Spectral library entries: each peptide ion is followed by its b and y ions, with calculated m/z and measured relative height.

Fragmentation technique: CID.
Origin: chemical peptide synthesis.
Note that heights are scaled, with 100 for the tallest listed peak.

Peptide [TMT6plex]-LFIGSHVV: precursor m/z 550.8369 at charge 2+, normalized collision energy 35
217.1547(2%) [y2]
354.2136(2%) [y3]
442.7632(100%) [b6²⁺]
490.3227(1%) [b2]
492.2974(74%) [b7²⁺]
498.2671(1%) [y5]
603.4067(2%) [b3]
660.4282(3%) [b4]
747.4603(17%) [b5]
884.5192(9%) [b6]

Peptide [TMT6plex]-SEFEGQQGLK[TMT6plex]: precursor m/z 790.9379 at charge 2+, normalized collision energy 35
317.2022(16%) [b1]
376.2757(63%) [y1]
446.2448(48%) [b2]
489.3598(20%) [y2]
546.3813(57%) [y3]
593.3132(33%) [b3]
632.8404(8%) [y9²⁺]
674.4398(36%) [y4]
722.3558(97%) [b4]
779.3773(13%) [b5]
802.4984(5%) [y5]
859.5199(100%) [y6]
907.4359(43%) [b6]
988.5625(38%) [y7]
1035.4945(39%) [b7]
1092.5159(25%) [b8]
1135.6309(50%) [y8]
1205.6000(42%) [b9]
1264.6735(11%) [y9]

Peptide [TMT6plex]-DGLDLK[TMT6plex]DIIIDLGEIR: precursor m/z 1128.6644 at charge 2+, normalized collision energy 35
345.1971(2%) [b1]
402.2186(1%) [b2]
474.2671(2%) [y4]
515.3027(2%) [b3]
587.3511(51%) [y5]
630.3297(17%) [b4]
664.8950(1%) [b8²⁺]
702.3781(5%) [y6]
721.4370(1%) [b9²⁺]
743.4137(1%) [b5]
757.4612(3%) [y11²⁺]
777.9790(2%) [b10²⁺]
814.0032(42%) [y12²⁺]
815.4622(4%) [y7]
835.4925(6%) [b11²⁺]
871.5167(6%) [y13²⁺]
892.0345(1%) [b12²⁺]
928.5462(6%) [y8]
956.5695(100%) [y15²⁺]
985.0665(9%) [b14²⁺]
1041.6302(43%) [y9]
1100.6716(6%) [b6]
1156.6572(5%) [y10]
1215.6985(33%) [b7]
1328.7826(7%) [b8]
1441.8667(10%) [b9]
1513.9152(5%) [y11]
1554.9507(6%) [b10]
1626.9991(21%) [y12]
1669.9777(60%) [b11]
1742.0261(3%) [y13]
1783.0618(3%) [b12]
1912.1316(6%) [y15]
1969.1257(7%) [b14]

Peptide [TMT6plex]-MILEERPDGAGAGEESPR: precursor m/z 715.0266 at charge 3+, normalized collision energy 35
272.1717(3%) [y2]
359.2037(10%) [y3]
361.2107(10%) [b1]
474.2948(14%) [b2]
488.2463(13%) [y4]
501.2862(14%) [b6²⁺]
571.7573(8%) [y12²⁺]
587.3788(18%) [b3]
607.3260(100%) [b8²⁺]
617.2889(1%) [y5]
635.8368(3%) [b9²⁺]
649.8078(12%) [y13²⁺]
671.3553(4%) [b10²⁺]
674.3104(5%) [y6]
699.8661(7%) [b11²⁺]
716.4214(2%) [b4]
735.3846(3%) [b12²⁺]
745.3475(2%) [y7]
763.8954(2%) [b13²⁺]
778.8504(2%) [y15²⁺]
802.3690(10%) [y8]
828.4167(29%) [b14²⁺]
835.3925(6%) [y16²⁺]
845.4640(8%) [b5]
873.4061(2%) [y9]
891.9345(11%) [y17²⁺]
892.9379(30%) [b15²⁺]
930.4276(59%) [y10]
936.4540(12%) [b16²⁺]
984.9803(13%) [b17²⁺]
1045.4545(2%) [y11]
1142.5072(12%) [y12]
1213.6448(2%) [b8]

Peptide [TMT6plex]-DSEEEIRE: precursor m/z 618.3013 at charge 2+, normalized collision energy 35
304.1616(1%) [y2]
345.1971(12%) [b1]
417.2456(74%) [y3]
432.2292(3%) [b2]
544.7747(37%) [b7²⁺]
546.2882(18%) [y4]
561.2718(18%) [b3]
675.3308(12%) [y5]
690.3144(26%) [b4]
804.3734(3%) [y6]
819.3569(100%) [b5]
891.4054(17%) [y7]
932.4410(13%) [b6]

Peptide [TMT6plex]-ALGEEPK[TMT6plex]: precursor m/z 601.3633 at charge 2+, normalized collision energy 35
301.2073(30%) [b1]
376.2757(13%) [y1]
414.2914(26%) [b2]
471.3128(14%) [b3]
473.3285(100%) [y2]
729.3980(68%) [b5]
731.4137(7%) [y4]
788.4351(35%) [y5]
826.4508(3%) [b6]
901.5192(28%) [y6]